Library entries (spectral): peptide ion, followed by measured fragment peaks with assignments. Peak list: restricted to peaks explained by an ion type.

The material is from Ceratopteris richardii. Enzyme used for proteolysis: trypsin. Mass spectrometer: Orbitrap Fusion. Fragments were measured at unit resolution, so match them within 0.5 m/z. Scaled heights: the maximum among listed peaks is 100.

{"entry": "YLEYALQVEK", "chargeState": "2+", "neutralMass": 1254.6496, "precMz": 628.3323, "mz_values": [249.1, 277.0, 406.2, 503.4, 616.3, 619.4, 687.4, 753.4, 850.4, 851.6, 979.5], "intensity_values": [31.9, 32.2, 13.4, 21.7, 23.2, 64.3, 46.6, 12.0, 55.9, 28.5, 100.0], "ion": ["a2", "b2", "b3", "y4", "y5", "precursor-H2O++", "y6", "b6", "y7", "y7 isotope", "y8"]}
How sure: 0.99